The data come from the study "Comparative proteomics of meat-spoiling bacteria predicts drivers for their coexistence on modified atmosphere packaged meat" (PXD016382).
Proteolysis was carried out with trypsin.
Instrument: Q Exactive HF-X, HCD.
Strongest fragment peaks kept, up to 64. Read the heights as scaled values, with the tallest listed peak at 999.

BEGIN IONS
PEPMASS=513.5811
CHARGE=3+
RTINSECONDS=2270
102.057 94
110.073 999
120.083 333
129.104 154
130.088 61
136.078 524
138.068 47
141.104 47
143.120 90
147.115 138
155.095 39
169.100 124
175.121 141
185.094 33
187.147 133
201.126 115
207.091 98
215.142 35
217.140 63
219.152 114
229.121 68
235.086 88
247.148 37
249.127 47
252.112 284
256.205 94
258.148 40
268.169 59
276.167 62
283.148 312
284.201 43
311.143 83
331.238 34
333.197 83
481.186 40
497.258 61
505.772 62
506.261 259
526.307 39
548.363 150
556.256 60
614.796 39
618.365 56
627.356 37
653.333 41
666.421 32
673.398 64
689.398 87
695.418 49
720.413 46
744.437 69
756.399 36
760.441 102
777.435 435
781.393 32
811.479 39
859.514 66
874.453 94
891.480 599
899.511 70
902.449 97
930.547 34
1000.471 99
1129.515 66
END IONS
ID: YFVEDEETHIEK
Probability: 99%
Close rivals: none found
Precursor error: +18.1 ppm
Explained intensity: 41%
Bonds covered: 7 of 11
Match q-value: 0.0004
Protein match: Fructose-1,6-bisphosphatase class 3 (fbp, A0AAW9K4C8)
Residues: 493-504
Order taken from the database: Y1-F2, D5-E6, H9-E11
Identified fragments: immonium E = 102.06, immonium H = 110.07, immonium F = 120.08, y1-H2O = 129.10, y1-NH3 = 130.09, immonium Y = 136.08, y1 = 147.12, y2-H2O = 258.15, a2 = 283.15, b2 = 311.14, y4 = 526.31, y9-H2O^2 = 556.26, y10^2 = 614.80, y5 = 627.36, y6 = 756.40, y8 = 1000.47, y9 = 1129.52